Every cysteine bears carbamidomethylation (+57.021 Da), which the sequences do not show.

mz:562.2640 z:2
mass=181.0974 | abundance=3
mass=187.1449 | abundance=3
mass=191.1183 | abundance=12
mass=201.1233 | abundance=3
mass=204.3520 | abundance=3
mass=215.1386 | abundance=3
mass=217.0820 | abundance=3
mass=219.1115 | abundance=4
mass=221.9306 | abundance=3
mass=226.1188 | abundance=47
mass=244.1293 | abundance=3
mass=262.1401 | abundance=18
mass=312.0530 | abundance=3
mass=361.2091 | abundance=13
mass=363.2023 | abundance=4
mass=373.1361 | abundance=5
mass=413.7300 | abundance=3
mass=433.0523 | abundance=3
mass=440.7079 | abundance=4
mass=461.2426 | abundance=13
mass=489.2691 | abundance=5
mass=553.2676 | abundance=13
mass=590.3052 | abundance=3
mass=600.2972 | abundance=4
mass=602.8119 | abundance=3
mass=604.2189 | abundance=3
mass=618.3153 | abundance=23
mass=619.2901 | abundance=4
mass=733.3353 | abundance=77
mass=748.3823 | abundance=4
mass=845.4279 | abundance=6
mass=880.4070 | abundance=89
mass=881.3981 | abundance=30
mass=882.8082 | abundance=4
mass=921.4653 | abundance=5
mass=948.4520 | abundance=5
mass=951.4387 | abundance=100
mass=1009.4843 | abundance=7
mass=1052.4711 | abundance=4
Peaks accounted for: 262.1401 y2 +DK; 361.2091 y3 +V; 489.2691 y4 +Q; 618.3153 y5 +E; 733.3353 y6 +N(deam); 880.4070 y7 +F; 440.7079 y7^2; 951.4387 y8 +A; 244.1293 b3 +ATA; 600.2972 y5-H2O; 226.1188 b3-H2O; 553.2676 precursor-H2O^2; 191.1183 internal AF-CO; 219.1115 internal AF; 373.1361 internal N(deam)EQ
Best match: ATAFN(deam)EQVDK
Match confidence: good
Modifications: deamidation on N5 | Monoisotopic mass: 1122.5193 Da | Mass error: -5.2 ppm | Explained intensity: 77% | Bond coverage: 7 of 9 | Species: Homo sapiens | Residues the ladder does not order: A1-T2, D9-K10

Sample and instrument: Sample origin: Homo sapiens. Sample details: run type: fraction series; material: cell lysate tryptic digest; method: 2D SCX-RP UHPLC-MS/MS, short gradients; fraction: SCX 5 mM salt step. Proteins were proteolysed with trypsin. Fragmentation type: HCD.